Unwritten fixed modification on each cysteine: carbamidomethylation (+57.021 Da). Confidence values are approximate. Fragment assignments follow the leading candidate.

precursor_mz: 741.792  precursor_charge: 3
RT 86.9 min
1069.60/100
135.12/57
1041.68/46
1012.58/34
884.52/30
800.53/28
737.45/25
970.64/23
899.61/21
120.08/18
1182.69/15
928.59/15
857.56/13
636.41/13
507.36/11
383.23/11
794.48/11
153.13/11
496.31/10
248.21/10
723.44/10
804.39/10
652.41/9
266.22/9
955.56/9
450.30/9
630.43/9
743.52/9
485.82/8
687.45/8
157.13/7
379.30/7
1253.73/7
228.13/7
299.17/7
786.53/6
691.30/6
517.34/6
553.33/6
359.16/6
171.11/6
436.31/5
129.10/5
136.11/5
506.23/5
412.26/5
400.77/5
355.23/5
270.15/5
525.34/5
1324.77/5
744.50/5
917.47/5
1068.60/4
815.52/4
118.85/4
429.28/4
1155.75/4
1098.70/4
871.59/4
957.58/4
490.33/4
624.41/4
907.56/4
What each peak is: 153.13 [y1], 266.22 [y2], 379.30 [y3], 507.36 [y4], 636.41 [y5], 737.45 [y6], 884.52 [y7], 955.56 [y8], 1012.58 [y9], 1069.60 [y10], 1182.69 [y11], 1253.73 [y12], 1324.77 [y13], 248.21 [b2], 517.34 [b5], 630.43 [b6], 743.52 [b7], 800.53 [b8], 400.77 [b8++], 899.61 [b9], 450.30 [b9++], 970.64 [b10], 485.82 [b10++], 1041.68 [b11], 794.48 [b17++], 135.12 [y1-H2O], 136.11 [y1-NH3], 490.33 [y4-NH3], 429.28 [b4-NH3], 171.11 [int IG], 228.13 [int GVA], 270.15 [int PTA], 299.17 [int GVAA], 355.23 [int QIL], 359.16 [int TEQ], 383.23 [int PTAL], 496.31 [int PTALI], 506.23 [int FTEQ], 553.33 [int PTALIG], 120.08 [imm. F]
Hits: {"IK[Label:13C(6)]PTALIGVAAIGGAFTEQILK[Label:13C(6)]": 0.99}
Molecular formula: C91[13C]12H175N25O28 | Theoretical neutral mass: 2222.3441 Da | Backbone bonds with an ion: 18 of 21 | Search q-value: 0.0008 | Protein's organism: Mus musculus | Precursor neutral mass: 2222.354 Da | Order not fixed by the main ion series: I1-K2, P3-A5

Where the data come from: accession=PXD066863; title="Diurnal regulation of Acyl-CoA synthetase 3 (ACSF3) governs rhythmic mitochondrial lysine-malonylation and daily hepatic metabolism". Source organism: Mus musculus. Experimental condition: material: liver; genotype: Acsf3 knockdown (sh-Acsf3); time: 21 hour; extract: anti-malonyl-lysine antibody enrichment; spike-in: heavy SILAC liver reference mix. Proteins were subjected to digestion with trypsin. MS instrument: Orbitrap Exploris 480 | fragmentation: HCD.